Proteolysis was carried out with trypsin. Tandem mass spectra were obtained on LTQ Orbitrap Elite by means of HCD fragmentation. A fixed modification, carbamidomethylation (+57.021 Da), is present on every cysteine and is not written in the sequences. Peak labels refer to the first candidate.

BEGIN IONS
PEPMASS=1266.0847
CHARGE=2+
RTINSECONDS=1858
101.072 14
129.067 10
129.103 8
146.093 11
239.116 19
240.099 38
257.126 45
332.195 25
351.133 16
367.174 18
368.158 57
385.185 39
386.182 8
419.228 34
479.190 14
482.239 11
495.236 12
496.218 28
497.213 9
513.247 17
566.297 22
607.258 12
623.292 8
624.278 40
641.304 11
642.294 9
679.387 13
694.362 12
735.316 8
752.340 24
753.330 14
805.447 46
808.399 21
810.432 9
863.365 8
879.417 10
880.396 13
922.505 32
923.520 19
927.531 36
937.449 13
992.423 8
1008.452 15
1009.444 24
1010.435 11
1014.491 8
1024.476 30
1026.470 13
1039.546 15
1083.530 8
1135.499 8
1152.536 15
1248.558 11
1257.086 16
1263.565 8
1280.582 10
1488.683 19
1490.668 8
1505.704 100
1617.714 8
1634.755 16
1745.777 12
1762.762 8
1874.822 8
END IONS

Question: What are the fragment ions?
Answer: 332.195: y3 +GQK, 419.228: y4 +S, 566.297: y5 +F, 694.362: y6 +Q, 808.399: y7 +N, 937.449: y8 +E, 1024.476: y9 +S, 1152.536: y10 +Q, 1505.704: y13 +PQQ, 1634.755: y14 +E, 257.126: b2 +QQ, 385.185: b3 +Q, 513.247: b4 +Q, 641.304: b5 +Q, 1026.470: b8 +QQE, 129.103: y1-H2O, 1135.499: y10-NH3, 1263.565: y11-NH3, 1488.683: y13-NH3, 1617.714: y14-NH3, 1745.777: y15-NH3, 239.116: b2-H2O, 240.099: b2-NH3, 367.174: b3-H2O, 368.158: b3-NH3, 495.236: b4-H2O, 496.218: b4-NH3, 623.292: b5-H2O, 624.278: b5-NH3, 752.340: b6-NH3, 879.417: b7-H2O, 880.396: b7-NH3, 1008.452: b8-H2O, 1009.444: b8-NH3, 1490.668: b12-NH3, 101.072: a1, 1257.086: precursor-H2O^2, 482.239: internal-PQQQ

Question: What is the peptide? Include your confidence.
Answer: QQQQQQQEPQQQSENQFSGQK, 99%

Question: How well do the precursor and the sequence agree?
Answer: Expected m/z 1266.0789; deviation +4.6 ppm.